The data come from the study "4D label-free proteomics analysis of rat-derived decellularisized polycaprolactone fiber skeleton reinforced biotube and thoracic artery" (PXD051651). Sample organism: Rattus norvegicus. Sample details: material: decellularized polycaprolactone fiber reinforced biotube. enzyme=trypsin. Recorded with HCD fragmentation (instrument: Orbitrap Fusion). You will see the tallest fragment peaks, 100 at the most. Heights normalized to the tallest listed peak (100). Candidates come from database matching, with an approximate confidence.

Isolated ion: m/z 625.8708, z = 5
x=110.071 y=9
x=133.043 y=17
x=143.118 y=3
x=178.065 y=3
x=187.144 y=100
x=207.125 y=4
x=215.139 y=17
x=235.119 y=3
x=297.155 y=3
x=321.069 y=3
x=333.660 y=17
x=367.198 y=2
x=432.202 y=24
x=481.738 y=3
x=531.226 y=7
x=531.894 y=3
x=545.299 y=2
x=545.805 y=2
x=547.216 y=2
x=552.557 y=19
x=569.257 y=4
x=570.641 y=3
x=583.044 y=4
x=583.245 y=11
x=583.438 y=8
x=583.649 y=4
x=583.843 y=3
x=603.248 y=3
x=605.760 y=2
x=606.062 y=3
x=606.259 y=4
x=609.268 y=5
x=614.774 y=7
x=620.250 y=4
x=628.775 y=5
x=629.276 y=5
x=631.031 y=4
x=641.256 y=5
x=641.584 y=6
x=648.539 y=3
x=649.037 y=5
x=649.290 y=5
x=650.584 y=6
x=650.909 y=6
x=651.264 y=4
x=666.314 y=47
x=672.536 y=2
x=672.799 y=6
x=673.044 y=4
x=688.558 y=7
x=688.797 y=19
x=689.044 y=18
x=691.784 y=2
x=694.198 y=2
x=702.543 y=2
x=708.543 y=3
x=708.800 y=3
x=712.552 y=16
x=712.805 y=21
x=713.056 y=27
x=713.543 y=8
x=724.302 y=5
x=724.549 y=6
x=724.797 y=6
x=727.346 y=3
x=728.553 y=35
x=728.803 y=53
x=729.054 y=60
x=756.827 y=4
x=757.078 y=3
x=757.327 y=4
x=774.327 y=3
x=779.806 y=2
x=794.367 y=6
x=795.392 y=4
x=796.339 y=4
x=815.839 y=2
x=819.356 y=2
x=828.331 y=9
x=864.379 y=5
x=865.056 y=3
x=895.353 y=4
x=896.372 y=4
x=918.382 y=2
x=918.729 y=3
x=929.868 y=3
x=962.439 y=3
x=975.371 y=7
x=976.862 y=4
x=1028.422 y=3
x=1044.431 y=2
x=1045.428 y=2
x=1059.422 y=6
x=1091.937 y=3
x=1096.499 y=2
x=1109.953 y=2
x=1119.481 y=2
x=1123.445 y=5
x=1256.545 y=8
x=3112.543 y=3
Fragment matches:
y3: 432.202
y4: 569.257
y5: 666.314
y5(2+): 333.660
y6: 794.367
y8(2+): 481.738
y12(2+): 779.806
y13(2+): 828.331
y13(3+): 552.557
y24(5+): 583.044
b2: 215.139
b15(2+): 864.379
y5-17: 649.290
y17-17(2+): 1045.428
a2: 187.144
internal PAQ: 297.155
internal PC[+57.0215]EM[+15.9949]C[+57.0215]: 694.198
immonium H: 110.071
immonium C(cam): 133.043
y24(5+) iso1: 583.245
Best candidate: TLC[+57.0215]C[+57.0215]ATVGRAWGHPC[+57.0215]EM[+15.9949]C[+57.0215]PAQPHPC[+57.0215]R 90%
Modifications: carbamidomethylation on C3, carbamidomethylation on C4, carbamidomethylation on C15, oxidation on M17, carbamidomethylation on C18 and carbamidomethylation on C25; Elemental formula: C127H197N43O38S6; Intensity explained: 37%; Taxon: Rattus norvegicus; Residues whose order the peaks leave open: T1-L2, C3-H13, E16-C18, P19-A20, P24-R26